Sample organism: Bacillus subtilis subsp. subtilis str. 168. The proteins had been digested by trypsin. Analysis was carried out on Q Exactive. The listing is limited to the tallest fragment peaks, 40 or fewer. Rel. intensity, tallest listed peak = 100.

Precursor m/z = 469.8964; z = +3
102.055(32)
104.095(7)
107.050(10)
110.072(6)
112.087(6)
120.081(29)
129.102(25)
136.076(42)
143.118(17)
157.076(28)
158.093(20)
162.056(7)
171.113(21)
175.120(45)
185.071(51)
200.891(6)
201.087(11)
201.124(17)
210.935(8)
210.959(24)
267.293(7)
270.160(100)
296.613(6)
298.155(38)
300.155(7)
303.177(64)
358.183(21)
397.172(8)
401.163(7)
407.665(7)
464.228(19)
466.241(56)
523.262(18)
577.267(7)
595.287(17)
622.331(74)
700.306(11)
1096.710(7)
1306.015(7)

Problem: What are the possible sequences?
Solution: VAEEGVDLEYGAR (confident, 99%)

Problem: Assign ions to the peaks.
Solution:
  102.055 E immonium
  112.087 R-NH3 immonium
  136.076 Y immonium
  143.118 a2
  158.093 y1-NH3
  171.113 b2
  175.120 y1
  300.155 b3
  303.177 y3
  464.228 p-NH3 3+
  466.241 y4
  577.267 y5-H2O
  595.287 y5
  700.306 b7

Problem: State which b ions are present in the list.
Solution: b2, b3 and b7.

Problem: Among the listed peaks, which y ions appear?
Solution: y1, y3, y4 and y5.

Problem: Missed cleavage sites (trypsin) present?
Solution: Missed sites: 0.